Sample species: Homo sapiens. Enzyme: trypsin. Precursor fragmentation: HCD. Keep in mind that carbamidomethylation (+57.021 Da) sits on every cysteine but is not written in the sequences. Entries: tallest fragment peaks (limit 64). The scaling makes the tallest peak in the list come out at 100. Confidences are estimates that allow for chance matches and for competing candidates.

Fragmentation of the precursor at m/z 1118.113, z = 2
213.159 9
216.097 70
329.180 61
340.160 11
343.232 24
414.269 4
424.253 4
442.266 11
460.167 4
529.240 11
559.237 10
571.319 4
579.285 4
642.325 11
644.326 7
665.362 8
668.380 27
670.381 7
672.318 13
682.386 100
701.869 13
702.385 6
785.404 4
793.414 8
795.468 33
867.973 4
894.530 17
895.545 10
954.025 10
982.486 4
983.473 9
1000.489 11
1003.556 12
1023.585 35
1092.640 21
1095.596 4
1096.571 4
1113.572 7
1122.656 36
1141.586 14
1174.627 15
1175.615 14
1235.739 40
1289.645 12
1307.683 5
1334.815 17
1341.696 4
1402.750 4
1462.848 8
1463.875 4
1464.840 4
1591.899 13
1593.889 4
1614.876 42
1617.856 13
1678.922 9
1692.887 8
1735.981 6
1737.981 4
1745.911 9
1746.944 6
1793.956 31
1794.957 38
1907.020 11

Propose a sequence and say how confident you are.
TNILN[Deamidated]SEQVIVEVLPNQPVK
Conf.: 99%
Next best: nothing close

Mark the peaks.
internal-VI 213.159; b2 216.097; b3 329.180; internal-PNQ 340.160; y3 343.232; a4 414.269; b4-18 424.253; b4 442.266; internal-N[Deamidated]SEQ 460.167; b6 644.326; y6-17 665.362; y6 682.386; y7 795.468; y8 894.530; y17^2 954.025; b9-18 982.486; b9-17 983.473; b9 1000.489; y9 1023.585; b10 1113.572; y10 1122.656; y11 1235.739; y12 1334.815; b12 1341.696; y13 1462.848; y14 1591.899; y15 1678.922; b16-18 1746.944; y16 1793.956; y16 iso1 1794.957; y17 1907.020